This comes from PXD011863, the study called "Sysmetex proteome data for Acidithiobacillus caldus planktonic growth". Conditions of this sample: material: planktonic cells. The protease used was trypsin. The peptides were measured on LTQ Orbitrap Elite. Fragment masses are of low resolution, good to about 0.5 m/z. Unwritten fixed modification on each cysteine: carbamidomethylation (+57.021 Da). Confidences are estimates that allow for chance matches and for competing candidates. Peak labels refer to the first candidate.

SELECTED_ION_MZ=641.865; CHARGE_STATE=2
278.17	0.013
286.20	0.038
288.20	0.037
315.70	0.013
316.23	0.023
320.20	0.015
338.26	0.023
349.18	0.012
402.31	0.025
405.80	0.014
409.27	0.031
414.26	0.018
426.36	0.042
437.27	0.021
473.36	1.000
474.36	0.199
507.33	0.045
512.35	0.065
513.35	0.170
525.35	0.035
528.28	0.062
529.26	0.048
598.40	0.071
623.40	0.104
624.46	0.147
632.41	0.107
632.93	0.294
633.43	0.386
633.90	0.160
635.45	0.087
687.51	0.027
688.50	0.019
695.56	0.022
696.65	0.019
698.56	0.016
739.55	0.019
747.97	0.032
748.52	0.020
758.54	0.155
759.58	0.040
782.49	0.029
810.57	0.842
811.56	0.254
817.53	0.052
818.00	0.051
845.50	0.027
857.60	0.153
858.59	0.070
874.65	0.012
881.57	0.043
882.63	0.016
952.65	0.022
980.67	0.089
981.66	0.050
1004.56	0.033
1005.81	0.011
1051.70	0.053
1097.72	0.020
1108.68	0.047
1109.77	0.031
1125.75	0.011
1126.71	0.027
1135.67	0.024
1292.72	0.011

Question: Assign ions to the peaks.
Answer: y4 (402.31) | y5 (473.36) | y7 (687.51) | y8 (758.54) | y9 (857.60) | b4 (426.36) | b5 (525.35) | b7 (695.56) | b8 (810.57) | b9 (881.57) | b10 (980.67) | b11 (1051.70) | b12 (1108.68) | y11-NH3 (1097.72) | b4-NH3 (409.27) | a10 (952.65) | precursor-H2O^2 (632.93) | y5+i (474.36) | y8+i (759.58) | b8+i (811.56) | y9+i (858.59) | b9+i (882.63) | b10+i (981.66) | b12+i (1109.77)

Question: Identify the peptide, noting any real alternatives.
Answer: APTRVAVDAVAGR, probability 99%